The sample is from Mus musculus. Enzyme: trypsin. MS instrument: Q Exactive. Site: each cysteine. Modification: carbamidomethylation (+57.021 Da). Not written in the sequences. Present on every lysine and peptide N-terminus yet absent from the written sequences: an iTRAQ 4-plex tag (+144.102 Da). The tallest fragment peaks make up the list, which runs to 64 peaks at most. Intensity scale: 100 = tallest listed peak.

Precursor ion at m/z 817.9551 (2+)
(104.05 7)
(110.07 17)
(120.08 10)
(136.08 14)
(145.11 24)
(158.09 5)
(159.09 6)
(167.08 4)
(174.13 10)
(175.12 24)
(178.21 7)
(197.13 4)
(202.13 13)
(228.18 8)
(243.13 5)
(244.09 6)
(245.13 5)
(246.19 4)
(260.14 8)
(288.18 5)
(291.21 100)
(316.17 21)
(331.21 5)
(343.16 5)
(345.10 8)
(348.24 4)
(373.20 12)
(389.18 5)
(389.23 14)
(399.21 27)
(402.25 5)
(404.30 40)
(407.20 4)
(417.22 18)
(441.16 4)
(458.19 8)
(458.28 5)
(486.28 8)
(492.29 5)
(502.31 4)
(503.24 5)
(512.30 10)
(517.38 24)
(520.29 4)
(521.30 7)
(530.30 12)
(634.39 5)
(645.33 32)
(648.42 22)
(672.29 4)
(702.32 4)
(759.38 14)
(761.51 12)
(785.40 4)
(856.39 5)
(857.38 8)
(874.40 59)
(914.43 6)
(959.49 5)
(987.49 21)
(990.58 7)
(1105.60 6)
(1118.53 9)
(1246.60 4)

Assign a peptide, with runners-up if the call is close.
GNTLDNDIMLIK
Conf.: very high

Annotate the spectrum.
291.21 [y1]; 874.40 [b7]; 404.30 [y2]; 645.33 [b5]; 399.21 [b3-H2O]; 145.11 [cleaved tag]; 517.38 [y3]; 648.42 [y4]; 987.49 [b8]; 316.17 [b2]; 417.22 [b3]; 759.38 [b6]; 389.23 [a3]; 202.13 [b1]; 530.30 [b4]; 761.51 [y5]; 512.30 [b4-H2O]; 174.13 [a1]; 1118.53 [b9]; 345.10 [internal-DND]; 857.38 [b7-NH3]; 458.19 [internal-LDND]; 104.05 [M immonium]; 990.58 [y7]; 1105.60 [y8]; 343.16 [internal-LDN]; 288.18 [a2]; 959.49 [a8]; 856.39 [b7-H2O]; 245.13 [internal-IM]; 502.31 [a4]

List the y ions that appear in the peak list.
y1, y2, y3, y4, y5, y7 and y8.

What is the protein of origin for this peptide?
Trypsin (P00761, Sus scrofa), residues 86 to 97.

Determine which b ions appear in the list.
b1, b2, b3, b4, b5, b6, b7, b8 and b9.

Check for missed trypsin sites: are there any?
No missed cleavages.